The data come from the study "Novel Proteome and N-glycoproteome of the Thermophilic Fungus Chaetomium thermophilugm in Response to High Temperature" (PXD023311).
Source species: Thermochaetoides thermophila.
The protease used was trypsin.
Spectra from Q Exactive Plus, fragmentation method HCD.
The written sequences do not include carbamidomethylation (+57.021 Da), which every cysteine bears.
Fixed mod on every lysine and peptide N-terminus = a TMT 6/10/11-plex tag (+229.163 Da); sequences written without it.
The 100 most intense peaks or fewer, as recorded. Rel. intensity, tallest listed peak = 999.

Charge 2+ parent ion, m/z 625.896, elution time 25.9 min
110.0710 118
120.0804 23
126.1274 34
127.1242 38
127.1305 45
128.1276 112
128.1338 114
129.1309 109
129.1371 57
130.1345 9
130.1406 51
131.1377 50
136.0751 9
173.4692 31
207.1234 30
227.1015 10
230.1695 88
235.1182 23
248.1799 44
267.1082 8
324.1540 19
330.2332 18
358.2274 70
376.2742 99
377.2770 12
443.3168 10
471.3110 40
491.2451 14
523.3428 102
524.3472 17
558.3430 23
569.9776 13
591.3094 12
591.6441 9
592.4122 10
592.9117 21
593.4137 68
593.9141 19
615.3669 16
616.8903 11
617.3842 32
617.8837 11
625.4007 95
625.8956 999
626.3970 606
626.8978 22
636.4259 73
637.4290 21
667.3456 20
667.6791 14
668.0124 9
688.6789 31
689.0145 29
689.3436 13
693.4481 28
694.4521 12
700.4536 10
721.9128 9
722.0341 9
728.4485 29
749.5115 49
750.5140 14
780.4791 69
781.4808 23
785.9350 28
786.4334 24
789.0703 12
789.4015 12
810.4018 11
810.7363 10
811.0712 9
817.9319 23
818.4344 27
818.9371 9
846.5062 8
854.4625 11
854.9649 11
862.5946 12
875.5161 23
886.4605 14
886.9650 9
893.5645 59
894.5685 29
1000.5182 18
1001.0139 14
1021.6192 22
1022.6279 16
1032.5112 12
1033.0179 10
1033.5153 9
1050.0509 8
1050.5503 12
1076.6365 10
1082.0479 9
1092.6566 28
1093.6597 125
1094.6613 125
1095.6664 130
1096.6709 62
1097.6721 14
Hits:
1. QLSGLFK, near certain
Chemical formula: C53[13C]8H101N11[15N]2O14; Calculated monoisotopic mass: 1249.7800 Da; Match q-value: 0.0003
Peaks accounted for: 120.0804 imm(F), 126.1274 reporter ion, 127.1242 reporter ion, 127.1305 reporter ion, 128.1276 reporter ion, 128.1338 reporter ion, 129.1309 reporter ion, 129.1371 reporter ion, 130.1345 reporter ion, 130.1406 reporter ion, 131.1377 reporter ion, 230.1695 cleaved tag, 330.2332 a1+, 358.2274 b1+, 376.2742 y1+, 377.2770 y1+ iso1, 443.3168 a2+, 471.3110 b2+, 523.3428 y2+, 524.3472 y2+ iso1, 558.3430 b3+, 615.3669 b4+, 616.8903 parent-H2O++, 617.3842 parent-NH3++, 617.8837 parent-NH3++ iso1, 625.8956 parent++, 626.3970 parent++ iso1, 626.8978 parent++ iso2, 636.4259 y3+, 637.4290 y3+ iso1, 693.4481 y4+, 694.4521 y4+ iso1, 700.4536 a5+, 728.4485 b5+, 780.4791 y5+, 781.4808 y5+ iso1, 875.5161 b6+, 893.5645 y6+, 894.5685 y6+ iso1